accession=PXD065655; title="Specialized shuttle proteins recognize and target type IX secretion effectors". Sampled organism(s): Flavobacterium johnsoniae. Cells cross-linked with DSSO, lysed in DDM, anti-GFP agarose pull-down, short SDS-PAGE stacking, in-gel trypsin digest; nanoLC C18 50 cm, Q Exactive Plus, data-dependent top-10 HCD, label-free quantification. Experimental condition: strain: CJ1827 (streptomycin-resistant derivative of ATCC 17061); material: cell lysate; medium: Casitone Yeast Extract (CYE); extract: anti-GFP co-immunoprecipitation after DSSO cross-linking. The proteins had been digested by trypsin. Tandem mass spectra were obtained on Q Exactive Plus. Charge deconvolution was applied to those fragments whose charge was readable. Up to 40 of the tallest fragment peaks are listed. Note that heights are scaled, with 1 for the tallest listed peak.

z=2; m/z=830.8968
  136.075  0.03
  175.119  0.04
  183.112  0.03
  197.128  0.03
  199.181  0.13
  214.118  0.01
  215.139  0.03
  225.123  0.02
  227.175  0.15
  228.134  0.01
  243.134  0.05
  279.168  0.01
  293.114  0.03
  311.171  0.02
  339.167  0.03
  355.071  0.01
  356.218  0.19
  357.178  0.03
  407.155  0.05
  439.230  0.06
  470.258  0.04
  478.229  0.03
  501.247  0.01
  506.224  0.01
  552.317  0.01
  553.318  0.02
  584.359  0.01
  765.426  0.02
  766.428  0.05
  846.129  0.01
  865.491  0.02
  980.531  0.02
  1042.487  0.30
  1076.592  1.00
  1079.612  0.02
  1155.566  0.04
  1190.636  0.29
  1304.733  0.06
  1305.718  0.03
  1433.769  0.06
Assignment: YENVIPTIN[Deamidated]DYYR
Confidence: 40%
Precursor neutral mass: 1659.779 Da
Annotated peaks: y1 = 175.119; y3 = 501.247; y8 = 1042.487; y9 = 1155.566; b2 = 293.114; b3 = 407.155; b4 = 506.224; a4 = 478.229; imm Y = 136.075